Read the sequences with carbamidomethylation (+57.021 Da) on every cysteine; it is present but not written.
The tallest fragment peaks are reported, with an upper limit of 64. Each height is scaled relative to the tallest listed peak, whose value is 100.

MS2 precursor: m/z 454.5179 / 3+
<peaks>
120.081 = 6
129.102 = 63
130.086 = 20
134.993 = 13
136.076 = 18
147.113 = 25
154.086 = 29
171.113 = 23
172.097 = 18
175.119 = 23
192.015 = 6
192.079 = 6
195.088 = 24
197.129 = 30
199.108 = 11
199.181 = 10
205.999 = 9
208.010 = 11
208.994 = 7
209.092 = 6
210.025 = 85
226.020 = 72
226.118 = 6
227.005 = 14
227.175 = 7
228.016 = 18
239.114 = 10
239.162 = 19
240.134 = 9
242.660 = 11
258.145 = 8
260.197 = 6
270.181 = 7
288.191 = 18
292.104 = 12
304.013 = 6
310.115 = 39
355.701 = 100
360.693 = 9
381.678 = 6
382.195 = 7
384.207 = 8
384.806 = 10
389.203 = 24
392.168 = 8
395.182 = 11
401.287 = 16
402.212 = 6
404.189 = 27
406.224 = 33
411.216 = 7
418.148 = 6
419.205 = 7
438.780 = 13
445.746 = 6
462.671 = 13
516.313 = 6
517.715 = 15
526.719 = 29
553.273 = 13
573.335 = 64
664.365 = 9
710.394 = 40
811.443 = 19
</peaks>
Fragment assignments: 147.113 = y1, 392.168 = y7²⁺, 526.719 = y10²⁺, 195.088 = b2, 310.115 = b3, 129.102 = y1-H2O, 130.086 = y1-NH3, 517.715 = y10-H2O²⁺, 292.104 = b3-H2O
Shortlist:
* HGDPGDAAQQEAK and a calcium ion in place of two protons (+37.947 Da), position not fixed by the fragments	0.35
Neutral mass: 1360.532 Da

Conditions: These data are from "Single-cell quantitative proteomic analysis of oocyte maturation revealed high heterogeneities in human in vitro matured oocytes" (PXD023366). The sample was obtained from Homo sapiens. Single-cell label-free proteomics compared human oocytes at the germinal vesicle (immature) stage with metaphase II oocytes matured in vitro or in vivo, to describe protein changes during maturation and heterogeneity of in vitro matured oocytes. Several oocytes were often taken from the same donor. Single oocytes lysed in RapiGest, reduced with DTT, alkylated with iodoacetamide, digested with trypsin, desalted on StageTips; label-free LC-MS/MS on a Q Exactive HF. The protein sample was treated with trypsin for digestion. Instrument and fragmentation method: Q Exactive HF, HCD.